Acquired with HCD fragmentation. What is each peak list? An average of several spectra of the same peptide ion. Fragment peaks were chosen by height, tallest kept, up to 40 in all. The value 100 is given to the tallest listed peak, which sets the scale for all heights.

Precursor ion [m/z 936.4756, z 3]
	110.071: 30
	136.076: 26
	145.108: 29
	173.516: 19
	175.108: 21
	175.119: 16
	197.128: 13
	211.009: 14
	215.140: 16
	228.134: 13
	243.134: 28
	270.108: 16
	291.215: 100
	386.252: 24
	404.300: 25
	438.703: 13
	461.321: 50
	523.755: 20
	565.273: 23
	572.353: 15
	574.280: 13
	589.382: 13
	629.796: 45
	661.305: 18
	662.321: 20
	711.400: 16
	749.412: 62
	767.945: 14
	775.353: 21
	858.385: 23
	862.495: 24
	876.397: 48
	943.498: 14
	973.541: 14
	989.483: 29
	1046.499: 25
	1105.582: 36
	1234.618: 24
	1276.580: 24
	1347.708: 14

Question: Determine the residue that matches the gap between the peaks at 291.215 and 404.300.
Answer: Observed 113.085, residue mass 113.084, matched to leucine or isoleucine (L/I).

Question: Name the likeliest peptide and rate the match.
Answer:
1) [+144.1021]-WNTDNTLGTEIAIEDQIC[+57.0215]QGLK[+144.1021], 99%

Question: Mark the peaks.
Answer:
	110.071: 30 ?
	136.076: 26 ?
	145.108: 29 whole tag
	173.516: 19 ?
	175.108: 21 ?
	175.119: 16 ?
	197.128: 13 int. TL-H2O
	211.009: 14 ?
	215.140: 16 int. TL
	228.134: 13 ?
	243.134: 28 int. EI
	270.108: 16 ?
	291.215: 100 y1
	386.252: 24 ?
	404.300: 25 y2
	438.703: 13 ?
	461.321: 50 y3
	523.755: 20 ?
	565.273: 23 ?
	572.353: 15 y4-NH3
	574.280: 13 ?
	589.382: 13 y4
	629.796: 45 ?
	661.305: 18 b4
	662.321: 20 ?
	711.400: 16 ?
	749.412: 62 y5
	767.945: 14 ?
	775.353: 21 b5
	858.385: 23 b6-H2O
	862.495: 24 y6
	876.397: 48 b6
	943.498: 14 ?
	973.541: 14 ?
	989.483: 29 b7
	1046.499: 25 b8
	1105.582: 36 y8
	1234.618: 24 y9
	1276.580: 24 ?
	1347.708: 14 y10

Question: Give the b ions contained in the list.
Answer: b4, b5, b6, b7 and b8.

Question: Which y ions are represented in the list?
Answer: y1, y2, y3, y4, y5, y6, y8, y9 and y10.

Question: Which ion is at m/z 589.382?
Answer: You are looking at y4 at m/z 589.382, which corresponds to the last 4 residues (QGLK), charge 1+.